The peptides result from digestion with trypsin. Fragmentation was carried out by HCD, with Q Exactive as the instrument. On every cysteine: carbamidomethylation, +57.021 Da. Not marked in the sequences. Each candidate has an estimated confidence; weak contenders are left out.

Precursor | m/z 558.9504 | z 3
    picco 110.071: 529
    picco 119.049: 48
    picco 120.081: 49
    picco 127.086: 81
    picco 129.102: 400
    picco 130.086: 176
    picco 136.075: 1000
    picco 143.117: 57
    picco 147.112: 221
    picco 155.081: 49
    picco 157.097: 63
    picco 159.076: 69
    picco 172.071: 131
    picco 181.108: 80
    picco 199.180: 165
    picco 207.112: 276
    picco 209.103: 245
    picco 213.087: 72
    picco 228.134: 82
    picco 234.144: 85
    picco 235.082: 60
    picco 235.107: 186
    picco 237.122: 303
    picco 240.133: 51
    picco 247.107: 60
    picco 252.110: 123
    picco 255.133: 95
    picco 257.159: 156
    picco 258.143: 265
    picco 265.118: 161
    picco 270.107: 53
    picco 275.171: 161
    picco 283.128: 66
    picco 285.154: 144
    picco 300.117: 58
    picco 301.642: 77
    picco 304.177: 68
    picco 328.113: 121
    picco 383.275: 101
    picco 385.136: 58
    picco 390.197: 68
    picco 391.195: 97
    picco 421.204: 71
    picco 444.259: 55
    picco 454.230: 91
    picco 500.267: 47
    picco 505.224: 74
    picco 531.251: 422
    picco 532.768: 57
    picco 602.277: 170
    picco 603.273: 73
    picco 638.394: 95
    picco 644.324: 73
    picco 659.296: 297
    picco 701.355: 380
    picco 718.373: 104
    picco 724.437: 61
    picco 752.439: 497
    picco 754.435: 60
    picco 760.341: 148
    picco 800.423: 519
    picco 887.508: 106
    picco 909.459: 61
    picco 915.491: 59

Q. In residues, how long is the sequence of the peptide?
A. Peptide length = 15 residues.

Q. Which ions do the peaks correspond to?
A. y1 = 147.11, y2 = 275.17, y3 = 390.20, y4 = 505.22, y5 = 602.28, y5^2+ = 301.64, y6 = 659.30, y7 = 760.34, b3 = 383.28, b6 = 638.39, b7 = 752.44, y1-H2O = 129.10, y1-NH3 = 130.09, y2-H2O = 257.16, y2-NH3 = 258.14, b9-NH3^2+ = 500.27, a2 = 199.18, int GPD = 270.11, int PDD = 328.11, int GPDD = 385.14, immonium Y = 136.08

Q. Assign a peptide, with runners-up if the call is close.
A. IIRPSANYTGPDDQK
Estimated probability: 0.99

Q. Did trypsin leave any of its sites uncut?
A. There are none.

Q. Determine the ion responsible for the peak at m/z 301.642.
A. m/z 301.642 is due to y5^2+, that is, the last 5 residues (PDDQK), charge 2+.